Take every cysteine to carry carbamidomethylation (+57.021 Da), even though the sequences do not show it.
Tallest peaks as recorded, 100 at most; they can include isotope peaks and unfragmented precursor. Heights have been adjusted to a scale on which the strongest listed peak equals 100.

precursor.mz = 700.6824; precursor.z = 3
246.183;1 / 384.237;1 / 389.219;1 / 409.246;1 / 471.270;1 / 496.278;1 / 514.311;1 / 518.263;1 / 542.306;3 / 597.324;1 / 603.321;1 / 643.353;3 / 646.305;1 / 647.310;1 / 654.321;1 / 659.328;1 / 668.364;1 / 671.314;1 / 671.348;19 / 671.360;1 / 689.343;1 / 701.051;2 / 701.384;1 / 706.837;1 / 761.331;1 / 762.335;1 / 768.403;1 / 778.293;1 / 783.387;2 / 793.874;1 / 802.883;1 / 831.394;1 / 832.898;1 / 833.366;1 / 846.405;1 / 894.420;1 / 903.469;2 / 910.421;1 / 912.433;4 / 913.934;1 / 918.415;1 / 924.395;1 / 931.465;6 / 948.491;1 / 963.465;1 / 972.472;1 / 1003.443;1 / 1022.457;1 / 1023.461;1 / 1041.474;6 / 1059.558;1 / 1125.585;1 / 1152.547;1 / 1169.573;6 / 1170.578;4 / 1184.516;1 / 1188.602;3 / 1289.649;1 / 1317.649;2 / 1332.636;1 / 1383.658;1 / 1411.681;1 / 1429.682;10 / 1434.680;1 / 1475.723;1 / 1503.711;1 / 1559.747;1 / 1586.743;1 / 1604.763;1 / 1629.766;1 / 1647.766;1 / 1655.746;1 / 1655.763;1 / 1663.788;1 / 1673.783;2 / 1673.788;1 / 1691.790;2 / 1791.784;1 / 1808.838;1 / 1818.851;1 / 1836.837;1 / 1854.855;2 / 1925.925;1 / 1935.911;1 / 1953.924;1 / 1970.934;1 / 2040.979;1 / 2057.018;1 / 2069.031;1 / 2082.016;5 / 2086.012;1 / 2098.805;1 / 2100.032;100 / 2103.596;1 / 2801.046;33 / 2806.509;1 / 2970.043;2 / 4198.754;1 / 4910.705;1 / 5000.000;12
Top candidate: RGAVSAEPYKEEDATSYVK, 99%
Monoisotopic mass: 2099.0171 Da; Precursor error: +3.9 ppm; Backbone bonds with an ion: 16 of 18; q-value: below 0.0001
Identified fragments: 246.183 is y2+; 409.246 is y3+; 496.278 is y4+; 597.324 is y5+; 668.364 is y6+; 783.387 is y7+; 912.433 is y8+; 1041.474 is y9+; 1169.573 is y10+; 1332.636 is y11+; 1429.682 is y12+; 1629.766 is y14+; 972.472 is y18++; 384.237 is b4+; 471.270 is b5+; 542.306 is b6+; 671.348 is b7+; 768.403 is b8+; 931.465 is b9+; 1059.558 is b10+; 1188.602 is b11+; 1317.649 is b12+; 659.328 is b12++; 1503.711 is b14+; 1604.763 is b15+; 802.883 is b15++; 1691.790 is b16+; 846.405 is b16++; 1854.855 is b17+; 1953.924 is b18+; 894.420 is y8-H2O+; 1152.547 is y10-NH3+; 1411.681 is y12-H2O+; 706.837 is y12-NH3++; 1925.925 is y18-H2O+; 963.465 is y18-H2O++; 654.321 is b7-NH3+; 1586.743 is b15-H2O+; 793.874 is b15-H2O++; 1673.783 is b16-H2O+; 1836.837 is b17-H2O+; 1935.911 is b18-H2O+; 514.311 is a6+; 643.353 is a7+; 903.469 is a9+; 1289.649 is a12+; 1475.723 is a14+; 1663.788 is a16+; 2100.032 is parent+; 389.219 is int PYK; 518.263 is int EPYK; 647.310 is int PYKEE; 762.335 is int PYKEED; 1170.578 is y10+ iso1

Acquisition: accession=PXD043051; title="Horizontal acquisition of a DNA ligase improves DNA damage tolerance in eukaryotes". This one is from Adineta vaga. Proteolysis was carried out with trypsin. Mass spectrometer: timsTOF Pro.